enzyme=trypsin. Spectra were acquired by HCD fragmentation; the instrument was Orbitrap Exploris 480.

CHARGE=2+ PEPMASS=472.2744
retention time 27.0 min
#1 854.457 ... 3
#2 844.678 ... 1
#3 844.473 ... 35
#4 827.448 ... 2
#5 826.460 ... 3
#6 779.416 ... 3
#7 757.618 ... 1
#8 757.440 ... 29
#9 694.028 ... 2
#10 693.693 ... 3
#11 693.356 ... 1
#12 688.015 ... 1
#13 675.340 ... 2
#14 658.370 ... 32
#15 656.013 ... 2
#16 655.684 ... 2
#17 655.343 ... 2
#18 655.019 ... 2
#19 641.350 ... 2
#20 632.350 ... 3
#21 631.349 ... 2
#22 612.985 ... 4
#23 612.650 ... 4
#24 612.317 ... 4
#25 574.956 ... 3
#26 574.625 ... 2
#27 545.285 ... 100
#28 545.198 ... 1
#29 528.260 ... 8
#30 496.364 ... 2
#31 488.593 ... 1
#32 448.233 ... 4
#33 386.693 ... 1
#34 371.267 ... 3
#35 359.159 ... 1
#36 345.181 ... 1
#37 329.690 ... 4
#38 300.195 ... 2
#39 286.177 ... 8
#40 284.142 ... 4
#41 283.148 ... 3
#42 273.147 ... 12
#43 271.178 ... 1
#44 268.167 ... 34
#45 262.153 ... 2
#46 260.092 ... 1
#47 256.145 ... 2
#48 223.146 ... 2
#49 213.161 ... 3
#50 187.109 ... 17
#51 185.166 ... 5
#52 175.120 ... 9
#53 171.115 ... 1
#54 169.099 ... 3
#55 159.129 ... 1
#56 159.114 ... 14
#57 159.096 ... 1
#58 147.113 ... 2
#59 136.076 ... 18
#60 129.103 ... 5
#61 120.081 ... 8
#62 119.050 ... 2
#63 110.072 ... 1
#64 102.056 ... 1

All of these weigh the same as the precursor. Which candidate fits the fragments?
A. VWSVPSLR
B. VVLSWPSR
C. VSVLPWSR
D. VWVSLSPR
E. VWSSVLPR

Answer C: VSVLPWSR. Counting the matched b and y ions gives 3 for A, 5 for B, 11 for C, 2 for D and 3 for E.

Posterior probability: 99%
Fragment matches:
y4 545.285
y7 844.473
b3-H2O 268.167
y5 658.370
y6 757.440
b2 187.109
a2 159.114
y4^2 273.147
y1 175.120
b3 286.177
y4-NH3 528.260
internal VL-CO 185.166
y3 448.233
internal PW 284.142
y5^2 329.690
b2-H2O 169.099
y7-H2O 826.460
internal VL 213.161
y2 262.153
internal SVL 300.195
y5-NH3 641.350
internal PW-CO 256.145
y7-NH3 827.448